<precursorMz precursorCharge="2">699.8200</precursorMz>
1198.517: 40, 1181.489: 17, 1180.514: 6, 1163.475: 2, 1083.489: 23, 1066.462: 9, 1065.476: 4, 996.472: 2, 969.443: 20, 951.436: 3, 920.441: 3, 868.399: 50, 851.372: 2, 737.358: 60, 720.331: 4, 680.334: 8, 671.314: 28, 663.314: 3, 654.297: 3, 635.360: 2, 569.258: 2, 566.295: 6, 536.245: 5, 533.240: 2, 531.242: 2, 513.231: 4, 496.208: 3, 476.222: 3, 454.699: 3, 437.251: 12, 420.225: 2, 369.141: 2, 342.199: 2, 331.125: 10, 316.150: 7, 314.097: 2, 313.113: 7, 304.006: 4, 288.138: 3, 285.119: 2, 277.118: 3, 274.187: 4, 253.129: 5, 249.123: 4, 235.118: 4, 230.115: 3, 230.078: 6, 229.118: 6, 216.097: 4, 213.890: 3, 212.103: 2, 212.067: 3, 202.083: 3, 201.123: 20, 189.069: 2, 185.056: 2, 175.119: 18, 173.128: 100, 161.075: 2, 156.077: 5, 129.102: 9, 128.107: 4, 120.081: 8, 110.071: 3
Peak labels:
int MG-CO 161.075
a2 173.128
y1 175.119
int MG 189.069
b2 201.123
int DN-CO 202.083
int NT 216.097
int ID 229.118
int DN 230.078
y2 274.187
int DNT-H2O 313.113
b3 316.150
int DNT 331.125
y3-NH3 420.225
y3 437.251
y8-H2O^2 476.222
b5-H2O 513.231
b5 531.242
y9-H2O^2 533.240
y4 566.295
y5-NH3 663.314
y5 680.334
y6-NH3 720.331
y6 737.358
y7-NH3 851.372
y7 868.399
y8-H2O 951.436
y8 969.443
y9-H2O 1065.476
y9-NH3 1066.462
y9 1083.489
y10-H2O 1180.514
y10-NH3 1181.489
y10 1198.517
Peptide: SIDNTMGNEYVR (very high, 99%)
Modifications: none
Source protein: Peptidyl-tRNA hydrolase (pth, A0AAI8MMN2)
Residues the ladder does not order: S1-I2

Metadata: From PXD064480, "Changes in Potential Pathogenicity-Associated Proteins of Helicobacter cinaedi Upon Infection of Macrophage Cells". The analysed material came from Helicobacter cinaedi CCUG 18818 = ATCC BAA-847. Conditions of this sample: strain: ATCC BAA-847. The proteins underwent trypsin digestion. The experiment used Q Exactive HF as its mass spectrometer.